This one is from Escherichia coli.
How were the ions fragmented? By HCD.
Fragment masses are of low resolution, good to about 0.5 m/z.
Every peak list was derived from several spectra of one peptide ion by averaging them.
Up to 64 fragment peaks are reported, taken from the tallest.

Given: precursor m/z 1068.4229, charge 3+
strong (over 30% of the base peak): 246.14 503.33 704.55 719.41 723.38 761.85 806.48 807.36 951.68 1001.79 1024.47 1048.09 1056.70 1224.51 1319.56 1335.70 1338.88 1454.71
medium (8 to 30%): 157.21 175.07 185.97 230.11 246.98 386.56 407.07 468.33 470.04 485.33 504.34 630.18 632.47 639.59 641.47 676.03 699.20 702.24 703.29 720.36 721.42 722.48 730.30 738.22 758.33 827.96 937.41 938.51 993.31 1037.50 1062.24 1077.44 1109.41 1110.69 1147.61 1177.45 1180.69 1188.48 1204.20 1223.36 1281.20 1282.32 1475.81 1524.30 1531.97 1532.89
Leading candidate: NASNDGSEGM[Oxidation]LGAGTGMDANGGNGN[Deamidated]MSSEEQAR
Probability: 0.45
Alternatives: NASNDGSEGM[Oxidation]LGAGTGMDANGGN[Deamidated]GNMSSEEQAR, 0.20; NASNDGSEGMLGAGTGM[Oxidation]DANGGNGN[Deamidated]MSSEEQAR, 0.15
Too few site-determining ions to place the modification firmly.
Taxon: Escherichia coli
What each peak is, assuming the first:
157.21 → y1-18
175.07 → y1
185.97 → b2
246.14 → y2
485.33 → y4-18 or b5-17
503.33 → y4
504.34 → y4 isotope
632.47 → y5
719.41 → y6
720.36 → y6 isotope
758.33 → b8-17
761.85 → y15^2+
806.48 → y7
937.41 → y8
1048.09 → b23^2+
1056.70 → y22^2+
1109.41 → y10
1223.36 → y11